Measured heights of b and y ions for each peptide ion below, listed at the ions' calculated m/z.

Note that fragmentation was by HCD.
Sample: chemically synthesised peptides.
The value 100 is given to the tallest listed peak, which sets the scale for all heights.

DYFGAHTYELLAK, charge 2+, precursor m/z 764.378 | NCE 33
(147.113 75) y1+
(218.150 99) y2+
(279.098 63) b2+
(331.234 33) y3+
(426.166 14) b3+
(444.318 23) y4+
(483.187 18) b4+
(487.769 28) y8++
(523.287 9) y9++
(542.722 4) b9++
(551.798 25) y10++
(554.225 7) b5+
(573.361 9) y5+
(599.264 2) b10++
(625.332 48) y11++
(655.806 1) b11++
(691.283 27) b6+
(706.864 12) y12++
(736.424 25) y6+
(792.331 28) b7+
(837.472 50) y7+
(955.394 16) b8+
(974.531 51) y8+
(1045.568 15) y9+
(1084.437 100) b9+
(1102.589 51) y10+
(1197.521 97) b10+
(1249.658 25) y11+
(1310.605 27) b11+
(1381.642 10) b12+

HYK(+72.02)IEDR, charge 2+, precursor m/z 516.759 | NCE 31
(175.119 69) y1+
(290.146 32) y2+
(301.130 61) b2+
(366.698 1) y5++
(372.190 1) b5++
(419.188 11) y3+
(448.230 7) y6++
(501.246 13) b3+
(532.273 30) y4+
(614.330 8) b4+
(732.389 96) y5+
(743.372 8) b5+
(858.399 8) b6+
(895.452 100) y6+

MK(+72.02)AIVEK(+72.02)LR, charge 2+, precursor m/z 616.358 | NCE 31
(175.119 14) y1+
(288.203 4) y2+
(332.164 48) b2+
(358.719 1) y5++
(403.201 48) b3+
(415.261 1) y6++
(450.779 1) y7++
(488.319 12) y3+
(516.285 5) b4+
(529.302 1) b8++
(550.837 6) y8++
(615.353 1) b5+
(617.362 27) y4+
(716.430 44) y5+
(744.396 1) b6+
(829.514 42) y6+
(900.551 100) y7+
(944.512 1) b7+
(1100.667 7) y8+

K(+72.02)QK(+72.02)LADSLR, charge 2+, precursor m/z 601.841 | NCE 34
(175.119 23) y1+
(288.203 6) y2+
(329.182 31) b2+
(357.213 9) b5++
(375.235 28) y3+
(437.753 1) y7++
(490.262 13) y4+
(501.783 1) y8++
(529.298 24) b3+
(561.299 38) y5+
(642.382 2) b4+
(674.383 53) y6+
(713.419 1) b5+
(874.499 100) y7+
(1002.558 22) y8+